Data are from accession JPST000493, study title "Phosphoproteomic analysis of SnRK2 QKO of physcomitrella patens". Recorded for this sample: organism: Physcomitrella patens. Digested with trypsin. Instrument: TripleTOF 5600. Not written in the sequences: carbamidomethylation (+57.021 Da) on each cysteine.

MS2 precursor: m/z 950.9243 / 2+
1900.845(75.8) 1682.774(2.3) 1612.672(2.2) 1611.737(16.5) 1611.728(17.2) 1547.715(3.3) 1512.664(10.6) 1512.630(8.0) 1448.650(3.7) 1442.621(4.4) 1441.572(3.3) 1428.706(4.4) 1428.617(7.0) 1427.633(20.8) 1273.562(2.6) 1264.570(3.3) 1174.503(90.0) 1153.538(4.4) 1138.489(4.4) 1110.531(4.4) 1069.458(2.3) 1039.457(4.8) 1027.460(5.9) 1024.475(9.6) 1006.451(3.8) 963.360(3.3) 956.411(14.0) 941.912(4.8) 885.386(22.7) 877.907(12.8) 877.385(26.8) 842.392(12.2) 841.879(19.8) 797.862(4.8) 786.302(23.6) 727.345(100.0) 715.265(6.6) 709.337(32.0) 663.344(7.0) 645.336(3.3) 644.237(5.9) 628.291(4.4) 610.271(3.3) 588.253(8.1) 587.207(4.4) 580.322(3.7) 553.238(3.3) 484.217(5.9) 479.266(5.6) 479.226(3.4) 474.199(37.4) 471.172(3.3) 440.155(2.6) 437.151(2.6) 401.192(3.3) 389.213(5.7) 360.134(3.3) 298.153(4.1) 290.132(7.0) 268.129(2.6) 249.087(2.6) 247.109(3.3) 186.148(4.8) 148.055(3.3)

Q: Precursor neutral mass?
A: With 1.00728 as the proton mass, (m/z − 1.00728) × 2 = 1899.834 Da.

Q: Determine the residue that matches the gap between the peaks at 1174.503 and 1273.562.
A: Spacing 99.059 -> valine (V), residue mass 99.068.

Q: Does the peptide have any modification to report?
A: Yes, list oxidation on M1.

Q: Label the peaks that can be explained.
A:
| m/z | ion |
|---|---|
| 290.132 | y3 |
| 877.385 | y9 |
| 1174.503 | y12 |
| 1273.562 | y13 |
| 1427.633 | y15 |
| 249.087 | b2 |
| 474.199 | b4 |
| 727.345 | b7 |
| 1024.475 | b10 |
| 1153.538 | b11 |
| 1512.630 | b15 |
| 1611.728 | b16 |
| 1682.774 | b17 |
| 553.238 | b5-H2O |
| 610.271 | b6-H2O |
| 663.344 | b7-CH4SO |
| 709.337 | b7-H2O |
| 1006.451 | b10-H2O |
| 1448.650 | b15-CH4SO |
| 1547.715 | b16-CH4SO |
| 941.912 | prec-H2O++ |
| 1900.845 | prec |
| 360.134 | int(CGAA) |
| 644.237 | int(PAEECG) |

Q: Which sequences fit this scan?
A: M[+15.9949]TPQPGVPAEECGAAVAAE, 0.99

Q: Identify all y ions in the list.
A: y3, y9, y12, y13 and y15.

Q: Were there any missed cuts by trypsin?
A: No site was missed.

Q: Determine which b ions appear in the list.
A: b2, b4, b7, b10, b11, b15, b16 and b17.

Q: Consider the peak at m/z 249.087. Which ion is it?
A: That peak, m/z 249.087, is b2: the first 2 residues (MT), charge 1+.